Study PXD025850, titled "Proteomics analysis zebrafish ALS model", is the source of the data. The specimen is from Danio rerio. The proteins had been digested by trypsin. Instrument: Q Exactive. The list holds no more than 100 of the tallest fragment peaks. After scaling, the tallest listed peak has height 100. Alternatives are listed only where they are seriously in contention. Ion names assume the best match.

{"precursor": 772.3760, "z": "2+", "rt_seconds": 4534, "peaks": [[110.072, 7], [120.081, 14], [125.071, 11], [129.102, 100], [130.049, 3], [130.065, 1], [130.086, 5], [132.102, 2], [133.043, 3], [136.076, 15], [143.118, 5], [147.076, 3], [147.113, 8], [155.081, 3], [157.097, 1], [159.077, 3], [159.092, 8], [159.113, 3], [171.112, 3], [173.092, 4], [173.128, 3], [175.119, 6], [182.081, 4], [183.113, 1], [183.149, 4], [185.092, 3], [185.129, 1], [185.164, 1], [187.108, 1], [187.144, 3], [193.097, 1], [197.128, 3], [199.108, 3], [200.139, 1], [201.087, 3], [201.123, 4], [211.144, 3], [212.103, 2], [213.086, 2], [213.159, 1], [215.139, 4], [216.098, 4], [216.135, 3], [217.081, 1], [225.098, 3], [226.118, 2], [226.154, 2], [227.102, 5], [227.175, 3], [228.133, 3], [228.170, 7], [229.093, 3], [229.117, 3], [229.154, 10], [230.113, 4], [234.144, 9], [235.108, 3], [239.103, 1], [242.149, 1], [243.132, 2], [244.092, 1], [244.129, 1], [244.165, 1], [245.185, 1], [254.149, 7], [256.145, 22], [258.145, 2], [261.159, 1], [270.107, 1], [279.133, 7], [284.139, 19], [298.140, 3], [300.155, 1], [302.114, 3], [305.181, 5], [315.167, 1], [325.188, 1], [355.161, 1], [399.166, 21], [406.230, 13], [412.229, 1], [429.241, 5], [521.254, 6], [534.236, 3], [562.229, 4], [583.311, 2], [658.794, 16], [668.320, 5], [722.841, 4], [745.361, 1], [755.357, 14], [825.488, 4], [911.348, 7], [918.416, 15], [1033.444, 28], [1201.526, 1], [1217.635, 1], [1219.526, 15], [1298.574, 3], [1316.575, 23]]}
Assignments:
120.081 → imm. F
129.102 → y1-18
130.086 → y1-17
136.076 → imm. Y
147.113 → y1
159.092 → imm. W
211.144 → b2-17
216.135 → y2-18
228.170 → b2
234.144 → y2
305.181 → y3
399.166 → PWD internal
406.230 → y4
521.254 → y5
562.229 → PWDY internal
658.794 → y11^2
668.320 → y6
722.841 → y12^2
755.357 → y7
918.416 → y8
1033.444 → y9
1201.526 → y10-18
1219.526 → y10
1298.574 → y11-18
1316.575 → y11
Shortlist: {"VKPWDYSFDTASK": "secure"}
PTMs: none
Chemical formula: C72H102N16O22
Monoisotopic mass: 1542.7355 Da
Precursor error: +1.3 ppm
Matched intensity: 57%
Taxon: Danio rerio
Measured neutral mass: 1542.737 Da
Order taken from the database: none